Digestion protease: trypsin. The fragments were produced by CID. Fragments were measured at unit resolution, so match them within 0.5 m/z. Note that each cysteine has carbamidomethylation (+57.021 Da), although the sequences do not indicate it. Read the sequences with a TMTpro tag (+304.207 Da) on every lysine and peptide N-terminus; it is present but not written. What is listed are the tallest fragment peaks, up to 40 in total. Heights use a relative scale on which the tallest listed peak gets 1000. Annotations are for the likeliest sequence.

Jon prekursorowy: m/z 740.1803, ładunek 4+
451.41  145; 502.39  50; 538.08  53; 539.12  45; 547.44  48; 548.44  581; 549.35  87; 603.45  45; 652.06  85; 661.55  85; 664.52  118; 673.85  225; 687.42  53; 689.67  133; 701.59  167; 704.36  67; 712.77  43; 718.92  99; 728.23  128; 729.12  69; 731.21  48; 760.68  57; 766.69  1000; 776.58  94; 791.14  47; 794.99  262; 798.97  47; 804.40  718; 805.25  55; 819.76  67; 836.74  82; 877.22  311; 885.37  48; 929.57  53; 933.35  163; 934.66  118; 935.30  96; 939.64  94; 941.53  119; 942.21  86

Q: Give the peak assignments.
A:
451.41,y1+ +K
548.44,y2+ +P
661.55,y3+ +I
776.58,y4+ +D
939.64,y5+ +Y
603.45,y7++ +EH
791.14,y10++ +FLD
689.67,b7++
819.76,b9++ +FL
877.22,b10++ +D
941.53,b11++ +E
673.85,b12+++ +H
728.23,b13+++ +Y
766.69,b14+++ +D
804.40,b15+++ +I
652.06,y8-H2O++
549.35,y2+ 13C

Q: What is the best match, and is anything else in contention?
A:
1) EGILIKDFLDEHYDIPK, 99%